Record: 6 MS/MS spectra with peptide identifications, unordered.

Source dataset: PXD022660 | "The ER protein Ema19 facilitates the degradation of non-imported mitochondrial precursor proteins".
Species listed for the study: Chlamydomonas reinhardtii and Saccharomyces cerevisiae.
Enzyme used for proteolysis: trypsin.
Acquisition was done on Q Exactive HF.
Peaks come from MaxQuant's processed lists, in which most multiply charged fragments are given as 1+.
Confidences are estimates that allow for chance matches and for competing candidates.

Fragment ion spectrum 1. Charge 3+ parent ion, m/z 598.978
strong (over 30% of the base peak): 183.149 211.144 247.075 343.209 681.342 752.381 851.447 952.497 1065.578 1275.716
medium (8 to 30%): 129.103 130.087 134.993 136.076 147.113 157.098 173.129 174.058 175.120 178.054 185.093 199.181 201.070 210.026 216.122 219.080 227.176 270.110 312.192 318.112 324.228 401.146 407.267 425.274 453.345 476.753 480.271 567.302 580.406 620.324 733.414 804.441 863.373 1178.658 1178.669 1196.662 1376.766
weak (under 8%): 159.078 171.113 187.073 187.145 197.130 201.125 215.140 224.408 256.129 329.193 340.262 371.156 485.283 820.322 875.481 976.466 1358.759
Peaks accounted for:
mz,ion
175.120,y1
343.209,y3
480.271,y4
567.302,y5
681.342,y6
752.381,y7
851.447,y8
952.497,y9
476.753,y9^2
1065.578,y10
1178.669,y11
1275.716,y12
1376.766,y13
247.075,b2
318.112,b3
1358.759,y13-18
401.146,b4-18
219.080,a2
159.078,int(DA-28)
171.113,int(VA)
173.129,int(TV-28)
183.149,int(PL-28)
187.073,int(DA)
187.145,int(LT-28)
197.130,int(LT-18)
199.181,int(LL-28)
201.125,int(TV)
211.144,int(PL)
215.140,int(LT)
227.176,int(LL)
312.192,int(TPL)
324.228,int(PLL)
425.274,int(TPLL)
Top hit: MDATTPLLTVANSHPAR
Confidence: near certain, 99%
Matched intensity: 70%
Protein match: Vacuolar calcium ion transporter (VCX1, Q99385)

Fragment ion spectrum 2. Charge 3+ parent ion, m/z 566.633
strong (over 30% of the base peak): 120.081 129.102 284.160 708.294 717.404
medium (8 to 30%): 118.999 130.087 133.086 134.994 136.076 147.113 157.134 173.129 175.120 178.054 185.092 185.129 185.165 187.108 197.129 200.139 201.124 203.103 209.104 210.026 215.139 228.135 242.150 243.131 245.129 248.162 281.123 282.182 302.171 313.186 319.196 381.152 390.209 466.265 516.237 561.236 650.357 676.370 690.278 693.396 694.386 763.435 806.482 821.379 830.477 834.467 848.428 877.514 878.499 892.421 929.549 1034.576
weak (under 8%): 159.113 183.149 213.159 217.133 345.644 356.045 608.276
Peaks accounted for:
mz,ion
147.113,y1
248.162,y2
319.196,y3
466.265,y4
693.396,y6
806.482,y7
877.514,y8
209.104,b2
381.152,b4
708.294,b7
821.379,b8
892.421,b9
129.102,y1-18
130.087,y1-17
302.171,y3-17
676.370,y6-17
561.236,b6-18
281.123,b6-18^2
690.278,b7-18
345.644,b7-18^2
313.186,int(AIQ)
120.081,imm(F)
Top hit: AHGDPTEIAIQVFATK
Confidence: near certain, 99%
Matched intensity: 42%

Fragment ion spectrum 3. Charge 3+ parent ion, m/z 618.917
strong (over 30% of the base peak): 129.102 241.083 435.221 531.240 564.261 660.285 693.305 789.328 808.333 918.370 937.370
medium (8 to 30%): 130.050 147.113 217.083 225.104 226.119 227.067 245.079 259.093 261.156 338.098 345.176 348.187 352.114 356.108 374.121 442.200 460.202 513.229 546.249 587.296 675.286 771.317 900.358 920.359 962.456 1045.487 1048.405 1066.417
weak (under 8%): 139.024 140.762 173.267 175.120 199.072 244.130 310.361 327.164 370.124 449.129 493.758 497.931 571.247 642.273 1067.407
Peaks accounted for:
mz,ion
147.113,y1
261.156,y2
348.187,y3
435.221,y4
564.261,y5
693.305,y6
808.333,y7
937.370,y8
1066.417,y9
345.176,b3
460.202,b4
531.240,b5
660.285,b6
789.328,b7
918.370,b8
129.102,y1-18
244.130,y2-17
546.249,y5-18
675.286,y6-18
920.359,y8-17
1048.405,y9-18
327.164,b3-18
513.229,b5-18
642.273,b6-18
771.317,b7-18
900.358,b8-18
199.072,int(SE-18)
217.083,int(SE)
227.067,int(ED-18)
241.083,int(EE-18)
245.079,int(ED)
259.093,int(EE)
356.108,int(EED-18)
374.121,int(EED)
Top hit: KSEDAEEEEDEESSNK
Confidence: near certain, 99%
Matched intensity: 86%
Protein match: Nuclear localization sequence-binding protein (NSR1, P27476)

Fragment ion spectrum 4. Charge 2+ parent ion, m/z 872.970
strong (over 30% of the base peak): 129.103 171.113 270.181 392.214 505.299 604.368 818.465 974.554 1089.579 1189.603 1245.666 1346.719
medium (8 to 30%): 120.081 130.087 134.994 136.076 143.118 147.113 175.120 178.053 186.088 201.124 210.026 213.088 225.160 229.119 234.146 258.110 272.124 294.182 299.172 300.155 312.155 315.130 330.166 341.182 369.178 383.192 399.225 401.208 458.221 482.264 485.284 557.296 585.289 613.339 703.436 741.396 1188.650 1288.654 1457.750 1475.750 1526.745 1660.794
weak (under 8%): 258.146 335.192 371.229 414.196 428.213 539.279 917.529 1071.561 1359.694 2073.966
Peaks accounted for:
mz,ion
147.113,y1
234.146,y2
335.192,y3
392.214,y4
505.299,y5
604.368,y6
703.436,y7
818.465,y8
917.529,y9
974.554,y10
1089.579,y11
1188.650,y12
1245.666,y13
1346.719,y14
1475.750,y15
171.113,b2
270.181,b3
399.225,b4
557.296,b6
129.103,y1-18
130.087,y1-17
1071.561,y11-18
1457.750,y15-18
482.264,b5-18
539.279,b6-18
143.118,a2
371.229,a4
201.124,int(VE-28)
229.119,int(VE)
258.146,int(TGV)
272.124,int(GVD)
300.155,int(AVE)
312.155,int(VET-18)
330.166,int(VET)
Top hit: VAVETGVDGVDVVIGTSK
Confidence: near certain, 99%
Matched intensity: 72%

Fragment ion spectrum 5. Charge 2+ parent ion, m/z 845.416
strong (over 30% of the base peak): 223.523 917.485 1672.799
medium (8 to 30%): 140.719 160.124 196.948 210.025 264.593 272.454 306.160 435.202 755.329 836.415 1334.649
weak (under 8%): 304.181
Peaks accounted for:
mz,ion
306.160,y2
435.202,y3
917.485,y7
1334.649,y11
755.329,b7-18
836.415,precursor-18^2
Top hit: QVQSQSDPKKEEMR
Confidence: very likely, 90%
Matched intensity: 49%
Protein match: Translation machinery-associated protein 46 (TMA46, Q12000)

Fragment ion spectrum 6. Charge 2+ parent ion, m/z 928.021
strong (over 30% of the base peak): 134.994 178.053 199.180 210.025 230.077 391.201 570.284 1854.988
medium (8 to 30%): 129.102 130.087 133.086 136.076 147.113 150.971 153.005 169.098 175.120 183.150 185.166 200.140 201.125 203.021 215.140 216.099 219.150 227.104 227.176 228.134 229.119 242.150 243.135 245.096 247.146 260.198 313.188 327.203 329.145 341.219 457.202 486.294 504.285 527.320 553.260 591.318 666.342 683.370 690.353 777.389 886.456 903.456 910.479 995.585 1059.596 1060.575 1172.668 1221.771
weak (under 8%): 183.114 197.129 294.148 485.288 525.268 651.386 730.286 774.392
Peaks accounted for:
mz,ion
147.113,y1
294.148,y2
391.201,y3
504.285,y4
591.318,y5
1059.596,y9
1172.668,y10
230.077,b2
329.145,b3
457.202,b4
570.284,b5
683.370,b6
129.102,y1-18
130.087,y1-17
327.203,y3-64
527.320,y5-64
995.585,y9-64
553.260,b5-17
666.342,b6-17
341.219,int(VQL)
Top hit: DNVQLLINQLLSLPM(ox)K
Confidence: near certain, 99%
Matched intensity: 41%
Protein match: Regulator of ribosome biosynthesis (RRS1, Q08746)